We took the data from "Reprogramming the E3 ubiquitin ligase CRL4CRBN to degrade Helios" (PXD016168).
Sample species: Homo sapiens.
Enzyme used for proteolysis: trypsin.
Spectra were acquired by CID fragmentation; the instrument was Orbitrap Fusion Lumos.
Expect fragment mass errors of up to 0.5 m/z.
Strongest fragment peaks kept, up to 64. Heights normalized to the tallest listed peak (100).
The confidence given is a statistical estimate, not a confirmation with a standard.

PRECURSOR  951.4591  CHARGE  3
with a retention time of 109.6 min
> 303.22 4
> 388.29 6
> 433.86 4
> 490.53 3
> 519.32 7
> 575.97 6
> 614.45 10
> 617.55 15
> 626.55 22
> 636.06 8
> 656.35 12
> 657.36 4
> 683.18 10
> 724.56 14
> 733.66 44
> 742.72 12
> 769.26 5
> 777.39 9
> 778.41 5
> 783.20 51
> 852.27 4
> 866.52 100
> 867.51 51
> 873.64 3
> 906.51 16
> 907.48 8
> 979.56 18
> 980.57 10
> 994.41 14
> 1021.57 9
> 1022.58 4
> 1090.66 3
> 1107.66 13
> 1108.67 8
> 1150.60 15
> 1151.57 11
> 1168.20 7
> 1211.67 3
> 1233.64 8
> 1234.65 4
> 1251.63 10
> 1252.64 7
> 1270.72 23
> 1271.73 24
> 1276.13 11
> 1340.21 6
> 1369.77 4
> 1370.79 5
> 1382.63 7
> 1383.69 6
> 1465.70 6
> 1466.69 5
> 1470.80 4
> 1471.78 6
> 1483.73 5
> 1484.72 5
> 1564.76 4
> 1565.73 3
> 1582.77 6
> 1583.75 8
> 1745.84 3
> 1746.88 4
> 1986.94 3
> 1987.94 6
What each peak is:
303.22  y2
388.29  b2
433.86  y7++
490.53  y8++
519.32  y4
614.45  b4
626.55  b9++
636.06  y10++
656.35  y5
657.36  y5 isotope
733.66  b11-H2O++
742.72  b11++
777.39  b5
778.41  b5 isotope
783.20  b12-H2O++
852.27  y14++
866.52  y7
867.51  y7 isotope
873.64  b13++
906.51  b6
907.48  b6 isotope
979.56  y8
980.57  y8 isotope
994.41  b15++
1021.57  b7
1022.58  b7 isotope
1107.66  y9
1108.67  y9 isotope
1150.60  b8
1151.57  b8 isotope
1251.63  b9
1270.72  y10
1369.77  y11
1370.79  y11 isotope
1382.63  b10
1383.69  b10 isotope
1465.70  b11-H2O
1466.69  b11-H2O isotope
1470.80  y12
1483.73  b11
1484.72  b11 isotope
1564.76  b12-H2O
1565.73  b12-H2O isotope
1582.77  b12
1745.84  b13
1986.94  b15
Putative peptide: [TMT6plex]-SAPEYEDETMTVYQIPIHSEQR
Estimated confidence: 99%
Next best: none
Modified residues: a TMT 6/10/11-plex tag on the N-terminus
Chemical formula: C121[13C]4H191N30[15N]O43S
Mass error: +0.6 ppm
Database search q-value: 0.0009
Protein: Zinc phosphodiesterase ELAC protein 2 (ELAC2, Q9BQ52)
Species: Homo sapiens
Neutral mass: 2851.355 Da
Order not shown by the fragments: S1-A2, P3-E4, P16-I17, S19-E20, Q21-R22